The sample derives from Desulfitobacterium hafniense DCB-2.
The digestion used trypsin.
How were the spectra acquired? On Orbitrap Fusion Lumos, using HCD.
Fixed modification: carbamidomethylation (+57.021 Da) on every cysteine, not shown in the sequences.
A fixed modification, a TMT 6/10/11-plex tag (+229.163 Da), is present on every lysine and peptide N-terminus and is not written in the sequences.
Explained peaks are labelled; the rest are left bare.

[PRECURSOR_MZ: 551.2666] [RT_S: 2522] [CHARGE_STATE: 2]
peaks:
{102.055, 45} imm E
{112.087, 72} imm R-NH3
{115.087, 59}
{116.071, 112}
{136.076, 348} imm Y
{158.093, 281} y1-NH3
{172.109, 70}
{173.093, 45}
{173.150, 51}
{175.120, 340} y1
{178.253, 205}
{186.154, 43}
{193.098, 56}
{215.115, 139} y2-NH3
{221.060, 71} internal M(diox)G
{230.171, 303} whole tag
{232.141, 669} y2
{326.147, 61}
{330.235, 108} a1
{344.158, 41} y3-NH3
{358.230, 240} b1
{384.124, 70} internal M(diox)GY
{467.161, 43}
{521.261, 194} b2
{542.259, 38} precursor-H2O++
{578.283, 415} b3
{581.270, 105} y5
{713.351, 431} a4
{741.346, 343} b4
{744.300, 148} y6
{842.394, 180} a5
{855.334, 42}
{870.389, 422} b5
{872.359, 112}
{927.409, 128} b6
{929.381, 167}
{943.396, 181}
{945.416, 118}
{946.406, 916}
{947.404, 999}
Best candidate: QM(diox)GYEGR 90%
PTMs: dioxidation on M2
Formula: C42[13C]4H73N12[15N]O16S
Calculated mass: 1100.5123 Da
Precursor mass error: +5.7 ppm
Cleavages seen: 6 of 6
Protein match: Citryl-CoA lyase (Dhaf_3086, B8G048)
Order not shown by the fragments: none